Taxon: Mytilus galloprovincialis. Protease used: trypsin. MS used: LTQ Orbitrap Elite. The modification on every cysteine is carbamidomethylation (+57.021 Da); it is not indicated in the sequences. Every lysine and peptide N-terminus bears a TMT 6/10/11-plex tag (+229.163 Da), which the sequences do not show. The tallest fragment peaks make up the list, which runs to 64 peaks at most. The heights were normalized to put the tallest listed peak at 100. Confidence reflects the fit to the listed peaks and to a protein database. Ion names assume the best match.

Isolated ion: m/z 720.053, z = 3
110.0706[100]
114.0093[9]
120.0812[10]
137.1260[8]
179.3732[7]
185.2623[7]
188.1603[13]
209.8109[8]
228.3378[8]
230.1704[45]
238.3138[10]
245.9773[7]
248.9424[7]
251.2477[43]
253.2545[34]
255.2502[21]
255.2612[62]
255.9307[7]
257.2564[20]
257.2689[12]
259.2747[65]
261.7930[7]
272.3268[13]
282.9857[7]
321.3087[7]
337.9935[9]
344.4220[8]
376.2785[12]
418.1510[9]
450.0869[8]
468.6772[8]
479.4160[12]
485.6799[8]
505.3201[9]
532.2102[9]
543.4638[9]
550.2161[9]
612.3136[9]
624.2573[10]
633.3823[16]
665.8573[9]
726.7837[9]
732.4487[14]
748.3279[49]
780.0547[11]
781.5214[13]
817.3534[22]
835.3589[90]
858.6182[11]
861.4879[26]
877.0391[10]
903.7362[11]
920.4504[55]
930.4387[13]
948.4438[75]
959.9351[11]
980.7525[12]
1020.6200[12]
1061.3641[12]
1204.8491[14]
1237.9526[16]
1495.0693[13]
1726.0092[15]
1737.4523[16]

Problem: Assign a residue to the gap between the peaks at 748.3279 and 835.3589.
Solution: With a residue mass of 87.0320, serine (S) matches the gap of 87.0310.

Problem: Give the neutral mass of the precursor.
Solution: With 1.00728 as the proton mass, (m/z − 1.00728) × 3 = 2157.137 Da.

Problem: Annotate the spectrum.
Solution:
376.28 → y1
505.32 → y2
633.38 → y3
732.45 → y4
861.49 → y5
748.33 → b4
835.36 → b5
948.44 → b6
817.35 → b5-18
930.44 → b6-18
920.45 → a6
110.07 → Imm-H
230.17 → whole tag

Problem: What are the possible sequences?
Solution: GCWDSIHVIEVQEK, 0.99

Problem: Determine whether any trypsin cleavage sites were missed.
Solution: None were missed.

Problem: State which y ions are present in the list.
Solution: y1, y2, y3, y4 and y5.

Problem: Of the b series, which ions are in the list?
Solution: b4, b5 and b6.

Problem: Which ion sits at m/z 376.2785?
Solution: Ion: y1. m/z: 376.2785. Corresponds to the last residue (K), charge 1+.